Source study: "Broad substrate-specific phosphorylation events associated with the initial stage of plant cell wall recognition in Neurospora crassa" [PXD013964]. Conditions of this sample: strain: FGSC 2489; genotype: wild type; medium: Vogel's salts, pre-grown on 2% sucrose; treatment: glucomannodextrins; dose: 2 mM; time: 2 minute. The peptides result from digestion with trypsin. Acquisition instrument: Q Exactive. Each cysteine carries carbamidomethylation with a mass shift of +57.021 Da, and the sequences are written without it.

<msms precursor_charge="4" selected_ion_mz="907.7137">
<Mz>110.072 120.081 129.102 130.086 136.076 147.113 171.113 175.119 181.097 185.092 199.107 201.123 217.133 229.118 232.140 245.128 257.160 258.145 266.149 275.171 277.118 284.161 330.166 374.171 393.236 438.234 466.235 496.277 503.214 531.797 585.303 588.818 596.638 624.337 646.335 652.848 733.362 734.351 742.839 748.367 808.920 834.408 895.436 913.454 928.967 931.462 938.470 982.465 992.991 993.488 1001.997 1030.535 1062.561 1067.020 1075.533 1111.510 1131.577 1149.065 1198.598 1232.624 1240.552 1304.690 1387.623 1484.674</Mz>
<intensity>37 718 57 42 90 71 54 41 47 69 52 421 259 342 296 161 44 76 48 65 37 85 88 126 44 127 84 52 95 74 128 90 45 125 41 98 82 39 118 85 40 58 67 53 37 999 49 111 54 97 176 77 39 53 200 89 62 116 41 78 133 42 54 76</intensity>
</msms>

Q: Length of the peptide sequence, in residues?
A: 34 residues.

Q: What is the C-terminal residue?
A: Arginine (R).

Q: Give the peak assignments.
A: 931.462 y8, 120.081 imm(F), 201.123 LS internal, 229.118 LD internal, 232.140 y2, 1075.533 b21++, 1001.997 b20++, 585.303 PTSWL internal, 624.337 b12++, 1149.065 b22++, 652.848 b13++, 993.488 b20-NH3++, 588.818 b11++, 466.235 y8++, 733.362 y6, 1232.624 y11, 1030.535 y9, 531.797 b10++, 1131.577 y10, 834.408 y7, 171.113 GL internal, 992.991 b20-H2O++, 1067.020 b21-NH3++, 913.454 y8-H2O, 199.107 PT internal, 496.277 b9++, 181.097 PT-H2O internal, 596.638 b18+++, 393.236 b3, 1304.690 b13, 646.335 y5, 1198.598 b23++, 175.119 y1, 808.920 b16++, 110.072 imm(H), 928.967 b19-H2O++

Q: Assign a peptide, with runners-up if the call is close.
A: HVRPGLLSMANAGPNTNGSQFFVTTVPTSWLDGR
How sure: 99%

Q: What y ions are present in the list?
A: y1, y2, y5, y6, y7, y8, y9, y10 and y11.

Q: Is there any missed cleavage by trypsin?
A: No.